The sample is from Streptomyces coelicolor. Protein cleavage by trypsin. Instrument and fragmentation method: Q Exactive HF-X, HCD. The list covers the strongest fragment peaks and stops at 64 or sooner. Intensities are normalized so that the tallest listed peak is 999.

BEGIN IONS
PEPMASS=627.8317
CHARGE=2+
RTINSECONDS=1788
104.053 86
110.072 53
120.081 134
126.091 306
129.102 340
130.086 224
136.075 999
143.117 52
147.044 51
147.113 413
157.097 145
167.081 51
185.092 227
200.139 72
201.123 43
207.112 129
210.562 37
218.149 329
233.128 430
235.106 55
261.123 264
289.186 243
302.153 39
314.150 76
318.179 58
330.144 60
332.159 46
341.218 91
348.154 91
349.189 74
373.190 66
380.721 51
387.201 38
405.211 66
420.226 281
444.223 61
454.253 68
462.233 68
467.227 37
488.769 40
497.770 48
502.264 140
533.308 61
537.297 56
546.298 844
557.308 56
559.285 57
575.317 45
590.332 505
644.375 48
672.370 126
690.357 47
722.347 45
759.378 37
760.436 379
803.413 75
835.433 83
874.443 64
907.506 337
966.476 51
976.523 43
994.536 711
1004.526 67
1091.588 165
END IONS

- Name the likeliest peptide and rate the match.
  YPSFK[+42.0106]GIMAAK, probability 99%

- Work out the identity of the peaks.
  104.053 -> imm M, 120.081 -> imm F, 126.091 -> imm K(ac)-NH3, 129.102 -> y1-H2O, 130.086 -> y1-NH3, 136.075 -> imm Y, 143.117 -> imm K(ac), 147.113 -> y1, 157.097 -> int(PS-CO), 167.081 -> int(PS-H2O), 185.092 -> int(PS), 200.139 -> y2-H2O, 201.123 -> y2-NH3, 207.112 -> int(SF-CO), 218.149 -> y2, 233.128 -> a2, 235.106 -> int(SF), 261.123 -> b2, 289.186 -> y3, 302.153 -> int(GIM), 314.150 -> int(PSF-H2O), 318.179 -> int(FK[+42.0106]), 330.144 -> b3-H2O, 332.159 -> int(PSF), 341.218 -> int(K[+42.0106]GI), 348.154 -> b3, 373.190 -> int(GIMA), 380.721 -> y7^2, 387.201 -> int(SFK[+42.0106]-H2O), 405.211 -> int(SFK[+42.0106]), 420.226 -> y4, 454.253 -> y8^2, 462.233 -> int(SFK[+42.0106]G), 488.769 -> y9-H2O^2, 497.770 -> y9^2, 502.264 -> int(PSFK[+42.0106]), 533.308 -> y5, 537.297 -> y10-H2O^2, 546.298 -> y10^2, 559.285 -> int(PSFK[+42.0106]G), 590.332 -> y6, 672.370 -> int(PSFK[+42.0106]GI), 722.347 -> b6, 760.436 -> y7, 835.433 -> b7, 907.506 -> y8, 966.476 -> b8, 976.523 -> y9-H2O, 994.536 -> y9, 1091.588 -> y10

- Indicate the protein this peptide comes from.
  Electron transfer flavoprotein subunit beta (SCO1082, Q9K417), residues 189 to 199.